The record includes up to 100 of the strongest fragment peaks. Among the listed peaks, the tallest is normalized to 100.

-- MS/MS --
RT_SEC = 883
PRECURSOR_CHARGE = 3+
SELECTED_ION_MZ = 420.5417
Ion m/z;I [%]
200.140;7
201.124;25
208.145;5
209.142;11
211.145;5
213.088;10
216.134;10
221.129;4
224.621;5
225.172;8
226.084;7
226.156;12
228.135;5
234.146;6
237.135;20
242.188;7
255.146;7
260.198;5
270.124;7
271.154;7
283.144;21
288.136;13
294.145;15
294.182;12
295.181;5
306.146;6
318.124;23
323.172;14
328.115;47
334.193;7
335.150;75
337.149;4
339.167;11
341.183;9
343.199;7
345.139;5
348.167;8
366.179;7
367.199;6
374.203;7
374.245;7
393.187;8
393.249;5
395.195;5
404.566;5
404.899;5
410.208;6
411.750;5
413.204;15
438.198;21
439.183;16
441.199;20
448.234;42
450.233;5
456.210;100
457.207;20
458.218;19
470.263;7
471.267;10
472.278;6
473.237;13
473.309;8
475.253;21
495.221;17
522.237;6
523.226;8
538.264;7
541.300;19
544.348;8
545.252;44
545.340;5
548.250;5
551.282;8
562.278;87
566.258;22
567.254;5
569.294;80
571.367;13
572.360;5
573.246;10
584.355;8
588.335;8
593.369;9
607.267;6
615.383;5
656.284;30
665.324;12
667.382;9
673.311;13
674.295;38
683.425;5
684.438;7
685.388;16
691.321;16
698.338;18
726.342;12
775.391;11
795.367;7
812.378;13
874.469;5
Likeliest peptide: KPDDIENLC(+57.02)R
Match probability: 99%
PTMs: carbamidomethylation on C9; Elemental formula: C51H86N16O19S; Calculated monoisotopic mass: 1258.5976 Da; Precursor error: +4.5 ppm; Source protein: Basic juvenile hormone-suppressible protein 1 (LOC113509921, A0A6J1WF64)
Assigned peaks: 456.210 -> b4; 562.278 -> y4; 569.294 -> b5; 335.150 -> y2; 328.115 -> PDD internal; 545.252 -> y4-NH3; 448.234 -> y3; 674.295 -> y5-NH3; 318.124 -> y2-NH3; 566.258 -> y9^2; 438.198 -> b4-H2O; 441.199 -> PDDI internal; 541.300 -> a5; 698.338 -> b6; 439.183 -> b4-NH3; 691.321 -> y5; 323.172 -> b3-H2O; 812.378 -> b7; 673.311 -> y5-H2O; 226.156 -> b2; 213.088 -> PD internal; 341.183 -> b3; 551.282 -> b5-H2O; 200.140 -> NL-CO internal; 470.263 -> IENL internal; 228.135 -> NL internal; 224.621 -> y3^2; 208.145 -> b2-H2O

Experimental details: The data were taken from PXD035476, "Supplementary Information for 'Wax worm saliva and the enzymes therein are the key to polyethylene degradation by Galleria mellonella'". Sample source (organism): Galleria mellonella. Sample details: material: saliva; time: larva; medium: beeswax. The digest was prepared with trypsin. The mass spectrometer was Q Exactive HF.